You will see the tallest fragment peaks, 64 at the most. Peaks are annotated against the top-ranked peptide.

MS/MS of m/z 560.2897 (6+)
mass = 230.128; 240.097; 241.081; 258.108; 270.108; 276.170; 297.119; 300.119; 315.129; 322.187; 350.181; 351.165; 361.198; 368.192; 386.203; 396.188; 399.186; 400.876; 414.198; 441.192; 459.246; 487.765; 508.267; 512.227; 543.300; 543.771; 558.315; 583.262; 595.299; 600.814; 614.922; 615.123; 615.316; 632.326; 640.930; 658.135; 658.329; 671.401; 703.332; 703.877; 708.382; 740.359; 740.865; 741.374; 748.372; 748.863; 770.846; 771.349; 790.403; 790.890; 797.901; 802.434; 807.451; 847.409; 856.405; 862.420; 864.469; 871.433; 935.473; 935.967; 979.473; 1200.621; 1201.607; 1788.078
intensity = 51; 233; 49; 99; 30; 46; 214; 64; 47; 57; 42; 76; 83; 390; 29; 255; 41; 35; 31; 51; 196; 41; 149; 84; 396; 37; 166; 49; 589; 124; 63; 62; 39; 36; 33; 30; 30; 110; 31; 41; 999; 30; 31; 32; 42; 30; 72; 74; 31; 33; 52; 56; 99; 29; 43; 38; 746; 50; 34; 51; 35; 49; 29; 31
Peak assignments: 230.128 [y3²⁺], 270.108 [b3-H2O], 322.187 [y2], 400.876 [y10³⁺], 459.246 [y3], 543.771 [y9-NH3²⁺], 558.315 [y4], 600.814 [y10²⁺], 671.401 [y5], 802.434 [y6], 1200.621 [y10]
Peptide call: ASEPAGGPRREDIVDTMVFKPSDVMLVHFR - 60%; alternatively other - 40%
Measured neutral mass: 3355.695 Da

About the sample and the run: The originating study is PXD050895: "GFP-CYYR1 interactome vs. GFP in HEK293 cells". The specimen is from Homo sapiens. Sample conditions: strain: HEK293; material: cell lysate; extract: GFP-Trap affinity pull-down. The sample was digested using trypsin. Fragmentation was carried out by HCD, with Q Exactive HF-X as the instrument.